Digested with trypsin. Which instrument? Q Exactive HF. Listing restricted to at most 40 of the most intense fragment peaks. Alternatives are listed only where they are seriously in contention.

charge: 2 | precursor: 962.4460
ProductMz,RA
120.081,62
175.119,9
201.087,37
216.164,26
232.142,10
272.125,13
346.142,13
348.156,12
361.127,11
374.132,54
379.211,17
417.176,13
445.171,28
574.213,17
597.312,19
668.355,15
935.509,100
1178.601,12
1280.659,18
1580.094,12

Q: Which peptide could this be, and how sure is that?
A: [Gln->pyro-Glu]-QDFAEATNEPGLAFAFGR
How sure: confident

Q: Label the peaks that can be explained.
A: 120.08: imm F, 175.12: y1, 201.09: int AE, 232.14: y2, 272.13: int AEA, 346.14: a3, 348.16: int FAE, 374.13: b3, 379.21: y3, 417.18: a4, 445.17: b4, 574.21: b5, 597.31: y5, 668.36: y6, 935.51: y9, 1178.60: y11

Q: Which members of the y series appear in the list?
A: y1, y2, y3, y5, y6, y9 and y11.

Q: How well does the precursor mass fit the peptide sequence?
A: From the calculated m/z, 962.4472, an error of -1.3 ppm follows.